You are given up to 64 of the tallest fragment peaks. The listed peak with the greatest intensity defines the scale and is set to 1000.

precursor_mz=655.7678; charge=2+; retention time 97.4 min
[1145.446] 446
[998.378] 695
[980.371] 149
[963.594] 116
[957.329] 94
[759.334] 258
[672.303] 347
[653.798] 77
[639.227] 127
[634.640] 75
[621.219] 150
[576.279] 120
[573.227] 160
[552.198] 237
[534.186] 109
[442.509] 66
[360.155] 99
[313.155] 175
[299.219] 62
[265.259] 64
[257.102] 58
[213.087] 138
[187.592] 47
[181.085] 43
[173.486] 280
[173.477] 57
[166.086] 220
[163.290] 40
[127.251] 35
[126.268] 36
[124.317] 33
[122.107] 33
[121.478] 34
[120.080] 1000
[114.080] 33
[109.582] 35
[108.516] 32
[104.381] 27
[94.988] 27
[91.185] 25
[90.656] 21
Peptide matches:
* SSM(+15.99)ETSPDFFF - 0.90
Modifications: oxidation on M3
Chemical formula: C59H79N11O21S
Precursor mass error: +2.9 ppm
Matched intensity: 71%
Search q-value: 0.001
Protein's organism: Homo sapiens
Measured neutral mass: 1309.521 Da
Stretches of unproven order: S1-T5, P7-F9
Peaks accounted for:
120.080 Imm-F
166.086 y1
213.087 int. PD
313.155 y2
360.155 int. PDF
534.186 b5-H2O
552.198 b5
621.219 b6-H2O
639.227 b6
672.303 y5
759.334 y6
980.371 b9-H2O
998.378 b9
1145.446 b10

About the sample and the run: Taxon: Homo sapiens. Conditions of this sample: run type: fraction series; strain: SK-N-MC expressing HLA-A*02:01; material: cells; health: Ewing sarcoma; treatment: untreated; extract: HLA class I peptides (bb7.2 immunoprecipitation); fraction: 6. Undigested sample; no protease applied. Mass spectrometer used: Orbitrap Fusion.